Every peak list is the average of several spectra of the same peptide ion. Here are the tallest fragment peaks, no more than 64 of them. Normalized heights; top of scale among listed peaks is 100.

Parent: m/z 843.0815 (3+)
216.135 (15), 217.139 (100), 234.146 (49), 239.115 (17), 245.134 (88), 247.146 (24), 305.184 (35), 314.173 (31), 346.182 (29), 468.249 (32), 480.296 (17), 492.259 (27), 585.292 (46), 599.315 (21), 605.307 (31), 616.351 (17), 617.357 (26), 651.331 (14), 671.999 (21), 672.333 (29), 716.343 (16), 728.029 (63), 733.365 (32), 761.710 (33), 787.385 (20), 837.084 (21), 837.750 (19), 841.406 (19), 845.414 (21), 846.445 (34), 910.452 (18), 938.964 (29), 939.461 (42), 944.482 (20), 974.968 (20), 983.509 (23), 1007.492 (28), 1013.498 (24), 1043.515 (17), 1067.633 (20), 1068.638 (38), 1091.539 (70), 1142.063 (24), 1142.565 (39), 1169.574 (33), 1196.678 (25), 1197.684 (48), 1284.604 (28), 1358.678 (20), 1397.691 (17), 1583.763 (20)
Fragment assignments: y2-18 (216.135) | a2 (217.139) | y2 (234.146) | b2 (245.134) | y3 (305.184) | b3 (346.182) | y4 (468.249) | y8^2 (492.259) | y10^2 (585.292) | int(PAHGHV) (599.315) | y5 (605.307) | b6 (651.331) | y6-17 (716.343) | y19^3 (728.029) | y6 (733.365) | y20^3 (761.710) | parent-18^3 (837.084) | b15^2 (841.406) | b8 (845.414) | y7 (846.445) | y15^2 (910.452) | y16^2 (938.964) | y16^2 13C (939.461) | b9 (944.482) | y8 (983.509) | y17^2 (1007.492) | y19^2 (1091.539) | y20^2 (1142.063) | y20^2 13C (1142.565) | y10 (1169.574) | y11 (1284.604) | b12 (1358.678) | y12 (1397.691) | y13 (1583.763)
Peptide: LMTPAHGHVWLDGEHIQHYASK
Assignment confidence: near certain, 99%
Modified residues: none
Elemental formula: C114H167N33O31S
Monoisotopic mass: 2526.2226 Da
Matched intensity: 73%
Protein match: Ferric enterobactin transport ATP-binding protein FepC (fepC, P23878)
Organism: Escherichia coli

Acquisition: The sample originates from Escherichia coli. The spectra were recorded with HCD fragmentation.